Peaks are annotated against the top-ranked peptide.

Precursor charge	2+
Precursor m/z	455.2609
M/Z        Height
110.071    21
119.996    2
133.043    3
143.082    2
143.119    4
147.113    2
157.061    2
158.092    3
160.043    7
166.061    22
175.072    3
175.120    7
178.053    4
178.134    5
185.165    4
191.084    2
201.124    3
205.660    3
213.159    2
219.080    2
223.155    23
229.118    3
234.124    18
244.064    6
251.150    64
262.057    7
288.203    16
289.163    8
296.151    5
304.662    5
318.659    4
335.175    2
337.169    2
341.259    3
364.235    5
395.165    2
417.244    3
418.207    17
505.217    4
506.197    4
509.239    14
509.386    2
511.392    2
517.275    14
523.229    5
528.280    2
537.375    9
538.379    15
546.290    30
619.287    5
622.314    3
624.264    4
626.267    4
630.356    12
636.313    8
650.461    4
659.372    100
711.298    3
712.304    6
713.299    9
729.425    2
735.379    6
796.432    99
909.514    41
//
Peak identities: y1 +R = 175.120, y2 +L = 288.203, y3 +E = 417.244, y4 +E = 546.290, y5 +I = 659.372, y6 +H = 796.432, b2 +LH = 251.150, b3 +I = 364.235, b5 +EE = 622.314, y1-NH3 = 158.092, y4-H2O = 528.280, a2 = 223.155, prec = 909.514, internal-HIEE = 509.239, Imm-H = 110.071
Leading candidate: LHIEELR (confidence 0.99)
Modified residues: none
Molecular formula: C40H68N12O12
Theoretical neutral mass: 908.5080 Da
Backbone bonds with an ion: 6 of 6
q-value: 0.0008
Measured neutral mass: 908.507 Da
Specificity: one end was not made by the enzyme
Order not fixed by the main ion series: none

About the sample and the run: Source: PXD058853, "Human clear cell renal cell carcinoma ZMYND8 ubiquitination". This one is from Homo sapiens. Sample details: strain: HEK293T; material: cell lysate immunoprecipitate; genotype: overexpression of tagged ZMYND8, ubiquitin and SPOP. The proteins underwent trypsin digestion. Acquisition was done on LTQ Orbitrap Elite. These are deconvoluted peaks, so an ion of higher charge, the precursor included, can appear at its 1+ m/z.